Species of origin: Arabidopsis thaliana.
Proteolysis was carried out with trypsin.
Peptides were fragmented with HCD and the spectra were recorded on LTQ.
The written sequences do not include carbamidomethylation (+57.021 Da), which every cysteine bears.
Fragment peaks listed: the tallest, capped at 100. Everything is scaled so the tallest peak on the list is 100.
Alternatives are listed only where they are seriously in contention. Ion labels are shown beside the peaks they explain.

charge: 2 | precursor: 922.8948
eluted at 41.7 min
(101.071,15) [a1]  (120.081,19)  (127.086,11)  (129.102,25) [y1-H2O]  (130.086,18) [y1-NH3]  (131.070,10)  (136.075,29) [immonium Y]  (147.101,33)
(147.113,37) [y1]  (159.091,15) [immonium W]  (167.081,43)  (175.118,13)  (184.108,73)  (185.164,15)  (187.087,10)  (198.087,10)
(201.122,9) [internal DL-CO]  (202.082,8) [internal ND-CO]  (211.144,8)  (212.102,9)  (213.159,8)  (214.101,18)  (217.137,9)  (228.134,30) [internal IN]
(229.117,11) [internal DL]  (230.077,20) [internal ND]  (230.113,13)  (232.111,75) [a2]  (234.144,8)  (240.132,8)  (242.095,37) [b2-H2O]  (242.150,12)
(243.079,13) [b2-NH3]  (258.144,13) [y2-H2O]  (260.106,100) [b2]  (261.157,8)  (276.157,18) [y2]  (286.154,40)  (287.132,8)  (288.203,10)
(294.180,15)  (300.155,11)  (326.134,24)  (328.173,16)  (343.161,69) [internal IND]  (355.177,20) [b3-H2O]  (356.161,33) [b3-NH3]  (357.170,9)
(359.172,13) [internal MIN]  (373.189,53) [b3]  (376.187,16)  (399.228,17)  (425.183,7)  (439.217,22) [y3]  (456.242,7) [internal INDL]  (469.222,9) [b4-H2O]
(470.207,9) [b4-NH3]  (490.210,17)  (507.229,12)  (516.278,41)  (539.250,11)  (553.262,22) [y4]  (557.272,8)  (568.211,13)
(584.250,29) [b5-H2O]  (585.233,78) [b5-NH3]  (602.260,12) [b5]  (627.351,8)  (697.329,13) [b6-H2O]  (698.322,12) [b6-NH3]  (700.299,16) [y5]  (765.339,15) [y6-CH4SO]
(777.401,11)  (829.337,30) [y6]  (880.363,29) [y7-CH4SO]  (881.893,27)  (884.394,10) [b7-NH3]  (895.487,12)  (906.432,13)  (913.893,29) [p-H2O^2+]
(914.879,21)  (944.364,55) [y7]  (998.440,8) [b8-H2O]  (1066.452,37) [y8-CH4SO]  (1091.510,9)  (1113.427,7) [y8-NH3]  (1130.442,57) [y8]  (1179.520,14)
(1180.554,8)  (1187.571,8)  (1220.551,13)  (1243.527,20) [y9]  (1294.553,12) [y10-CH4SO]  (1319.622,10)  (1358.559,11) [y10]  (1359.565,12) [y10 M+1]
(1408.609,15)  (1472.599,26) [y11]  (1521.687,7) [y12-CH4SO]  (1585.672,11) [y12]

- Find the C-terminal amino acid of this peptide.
  Lysine [K].

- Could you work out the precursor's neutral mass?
  Subtract 1.00728 from the m/z and multiply the result by 2: 1843.775 Da.

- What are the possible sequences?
  QMINDLWDEM[Oxidation]NYEK
Posterior probability: 99%

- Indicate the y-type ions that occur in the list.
  y1, y2, y3, y4, y5, y6, y7, y8, y9, y10, y11 and y12.

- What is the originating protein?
  Tricyclene synthase, chloroplastic (TPS10, Q9ZUH4), residues 522 to 535; number of other genes with the same peptide: 5.

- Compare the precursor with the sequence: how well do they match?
  The m/z should be 922.8951 in theory, so the error is -0.3 ppm.

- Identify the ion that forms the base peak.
  For m/z 260.106, the assignment is b2: the first 2 residues (QM), charge 1+.